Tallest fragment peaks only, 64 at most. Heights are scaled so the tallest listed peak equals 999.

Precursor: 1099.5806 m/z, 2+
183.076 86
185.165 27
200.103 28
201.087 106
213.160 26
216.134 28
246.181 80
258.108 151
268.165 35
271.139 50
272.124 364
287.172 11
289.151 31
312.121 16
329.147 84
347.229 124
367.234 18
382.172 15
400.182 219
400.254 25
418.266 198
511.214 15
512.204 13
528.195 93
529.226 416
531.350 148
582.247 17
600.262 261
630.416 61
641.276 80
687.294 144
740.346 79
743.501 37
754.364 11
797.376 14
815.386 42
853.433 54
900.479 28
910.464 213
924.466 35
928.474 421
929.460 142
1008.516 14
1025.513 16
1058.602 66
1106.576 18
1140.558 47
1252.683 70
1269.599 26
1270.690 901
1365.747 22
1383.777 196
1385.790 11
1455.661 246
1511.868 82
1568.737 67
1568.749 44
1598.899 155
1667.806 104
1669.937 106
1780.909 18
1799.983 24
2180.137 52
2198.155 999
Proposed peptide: (ac)-SAAQEASKLPDEGEIVIATVK (confident, 99%)
PTMs: acetylation on the N-terminus
Bond coverage: 16 of 20
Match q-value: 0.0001
Protein: Translation initiation factor 2 subunit alpha (eIf-2a, A0A060HM31)
Residues: 2-22
Species: Nitrososphaera viennensis
Measured neutral mass: 2197.147 Da
Residues whose order the peaks leave open: S1-A2, P10-D11, G13-E14, V20-K21
Fragment assignments:
2198.155  parent
1270.690  y12
928.474  b9
529.226  b5
272.124  b3
600.262  b6
1455.661  b14
400.182  b4
910.464  b9-H2O
418.266  y4
1383.777  y13
1598.899  y15
258.108  internal QE
531.350  y5
687.294  b7
347.229  y3
1669.937  y16
201.087  b2
1667.806  b16
528.195  internal PDEGE
183.076  b2-H2O
329.147  internal AQE
1511.868  y14
641.276  internal PDEGEI
246.181  y2
1252.683  y12-H2O
1058.602  y10
630.416  y6
271.139  internal AAQ
1140.558  b11
1568.749  b15
815.386  b8
743.501  y7
216.134  internal SK
900.479  a9
200.103  internal AQ
185.165  internal IV-CO
213.160  internal IV
1269.599  b12
400.254  y4-H2O
1780.909  b17
582.247  b6-H2O
382.172  b4-H2O
511.214  b5-H2O
797.376  b8-H2O
512.204  b5-NH3
287.172  internal ASK

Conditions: The material is from Nitrososphaera viennensis EN76. Sample conditions: strain: EN76; material: cells; treatment: copper limitation (TETA chelator); time: 13 days; extract: TRIzol protein extract. The proteins were cleaved with trypsin. Spectra from Q Exactive Plus. Note that fragments of known charge are reported as if singly charged.